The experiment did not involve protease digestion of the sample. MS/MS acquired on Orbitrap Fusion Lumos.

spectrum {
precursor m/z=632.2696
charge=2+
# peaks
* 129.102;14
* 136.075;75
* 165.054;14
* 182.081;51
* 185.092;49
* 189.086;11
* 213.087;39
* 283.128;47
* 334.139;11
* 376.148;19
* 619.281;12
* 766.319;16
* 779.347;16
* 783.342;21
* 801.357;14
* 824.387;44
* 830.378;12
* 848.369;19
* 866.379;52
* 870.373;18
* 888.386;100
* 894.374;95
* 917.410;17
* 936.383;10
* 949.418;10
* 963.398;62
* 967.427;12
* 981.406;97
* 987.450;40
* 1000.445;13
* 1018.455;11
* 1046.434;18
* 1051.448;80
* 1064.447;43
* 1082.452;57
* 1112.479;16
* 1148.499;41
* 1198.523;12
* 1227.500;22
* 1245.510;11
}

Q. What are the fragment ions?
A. 182.081 (y1 +Y); 283.128 (y2 +T); 801.357 (y6); 888.386 (y7 +S); 1051.448 (y8 +Y); 1148.499 (y9 +P); 213.087 (b2 +DP); 376.148 (b3 +Y); 619.281 (b5 +SR); 766.319 (b6 +M[Oxidation]); 894.374 (b7 +Q); 981.406 (b8 +S); 1082.452 (b9 +T); 783.342 (y6-H2O); 824.387 (y7-CH4SO); 870.373 (y7-H2O); 987.450 (y8-CH4SO); 830.378 (b7-CH4SO); 917.410 (b8-CH4SO); 963.398 (b8-H2O); 1018.455 (b9-CH4SO); 1064.447 (b9-H2O); 185.092 (a2); 866.379 (a7); 189.086 (int. ST); 779.347 (int. PYSRM[Oxidation]Q); 136.075 (imm. Y)

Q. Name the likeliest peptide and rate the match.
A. DPYSRM[Oxidation]QSTY [very high]

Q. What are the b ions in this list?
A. b2, b3, b5, b6, b7, b8 and b9.

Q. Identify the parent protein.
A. Double-stranded RNA-binding protein Staufen homolog 1 (STAU1, O95793, Homo sapiens), residues 94 to 103.

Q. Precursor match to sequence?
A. With a calculated m/z of 632.2692, the error comes to +0.7 ppm.

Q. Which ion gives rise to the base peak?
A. m/z 888.386 represents y7, namely the last 7 residues (SRMQSTY), charge 1+.